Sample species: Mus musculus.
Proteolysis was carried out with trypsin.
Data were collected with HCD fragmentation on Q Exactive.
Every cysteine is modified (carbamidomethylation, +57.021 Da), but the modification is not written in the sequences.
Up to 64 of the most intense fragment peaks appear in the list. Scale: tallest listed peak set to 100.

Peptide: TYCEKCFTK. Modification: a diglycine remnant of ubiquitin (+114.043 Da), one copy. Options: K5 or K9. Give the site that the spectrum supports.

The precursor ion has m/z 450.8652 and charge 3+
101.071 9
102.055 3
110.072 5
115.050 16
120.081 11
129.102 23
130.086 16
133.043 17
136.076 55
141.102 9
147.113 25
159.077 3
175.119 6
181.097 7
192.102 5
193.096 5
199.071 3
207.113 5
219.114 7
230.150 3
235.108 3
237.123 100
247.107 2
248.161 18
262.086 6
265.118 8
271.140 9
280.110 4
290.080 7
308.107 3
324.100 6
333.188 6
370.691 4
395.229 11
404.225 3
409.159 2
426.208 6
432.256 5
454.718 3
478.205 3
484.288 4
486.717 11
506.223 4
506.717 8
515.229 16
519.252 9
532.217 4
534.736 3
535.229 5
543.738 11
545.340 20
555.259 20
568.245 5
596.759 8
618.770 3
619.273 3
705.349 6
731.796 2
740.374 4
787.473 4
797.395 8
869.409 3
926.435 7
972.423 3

Judged by y1 at 147.113, y2 at 248.161 and y4 at 555.259, the fit is to K5 and not to K9. Site: K5. Peptide: TYCEK[+114.0429]CFTK.

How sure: very high
Assignments:
- 147.113: y1
- 248.161: y2
- 395.229: y3
- 555.259: y4
- 797.395: y5
- 926.435: y6
- 543.738: y7++
- 265.118: b2
- 129.102: y1-H2O
- 130.086: y1-NH3
- 230.150: y2-H2O
- 454.718: y6-H2O++
- 534.736: y7-H2O++
- 535.229: y7-NH3++
- 247.107: b2-H2O
- 237.123: a2
- 262.086: internal CE-CO
- 280.110: internal CF-CO
- 290.080: internal CE
- 308.107: internal CF
- 324.100: internal YC
- 532.217: internal CEK[+114.0429]
- 102.055: imm E
- 120.081: imm F
- 133.043: imm C(cam)
- 136.076: imm Y